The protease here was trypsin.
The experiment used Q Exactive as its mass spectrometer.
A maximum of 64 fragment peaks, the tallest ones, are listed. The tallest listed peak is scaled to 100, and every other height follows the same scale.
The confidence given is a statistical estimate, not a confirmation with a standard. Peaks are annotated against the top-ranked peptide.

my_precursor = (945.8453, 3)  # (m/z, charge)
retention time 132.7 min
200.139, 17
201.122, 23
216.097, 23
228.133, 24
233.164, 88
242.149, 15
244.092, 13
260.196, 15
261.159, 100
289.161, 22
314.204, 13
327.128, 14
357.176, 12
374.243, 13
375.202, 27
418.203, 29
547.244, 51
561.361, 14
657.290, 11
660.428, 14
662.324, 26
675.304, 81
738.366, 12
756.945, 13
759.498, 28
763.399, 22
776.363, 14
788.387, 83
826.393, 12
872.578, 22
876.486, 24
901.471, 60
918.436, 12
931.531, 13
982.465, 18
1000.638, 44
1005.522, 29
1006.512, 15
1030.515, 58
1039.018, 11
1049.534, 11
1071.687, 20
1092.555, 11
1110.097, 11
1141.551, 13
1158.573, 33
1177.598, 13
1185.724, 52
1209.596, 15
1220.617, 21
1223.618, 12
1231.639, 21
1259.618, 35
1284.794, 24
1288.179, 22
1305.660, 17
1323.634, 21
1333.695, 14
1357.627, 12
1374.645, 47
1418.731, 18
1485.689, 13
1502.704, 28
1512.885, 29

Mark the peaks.
- y(2)+ +IK, 260.196
- y(5)+ +TSL, 561.361
- y(6)+ +V, 660.428
- y(7)+ +V, 759.498
- y(8)+ +I, 872.578
- y(10)+ +GA, 1000.638
- y(11)+ +A, 1071.687
- y(12)+ +N, 1185.724
- y(13)+ +V, 1284.794
- y(15)+ +PM, 1512.885
- y(15)++, 756.945
- y(21)++, 1110.097
- y(23)++ +NE, 1231.639
- y(24)++ +L, 1288.179
- b(2)+ +LF, 261.159
- b(3)+ +L, 374.243
- b(10)+, 1209.596
- b(11)+ +N, 1323.634
- b(11)++, 662.324
- b(13)++ +PM, 776.363
- b(16)++ +VNA, 918.436
- b(18)++ +GA, 982.465
- b(19)++ +I, 1039.018
- b(19)-NH3++, 1030.515
- b(23)-NH3++, 1223.618
- a(2)+, 233.164
- internal LN-CO, 200.139
- internal VT, 201.122
- internal NE-CO, 216.097
- internal LN, 228.133
- internal GAI, 242.149
- internal NE, 244.092
- internal LNE, 357.176
- internal FLN, 375.202

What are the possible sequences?
LFLNEDDKPHNPMVNAGAIVVTSLIK - near certain, 99%

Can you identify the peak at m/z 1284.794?
What appears at m/z 1284.794 is y(13)+, namely the last 13 residues (VNAGAIVVTSLIK), charge 1+.

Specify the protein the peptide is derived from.
Glutaminase kidney isoform, mitochondrial (GLS, O94925, Homo sapiens), residues 321 to 346; it is shared, with other genes numbering 1.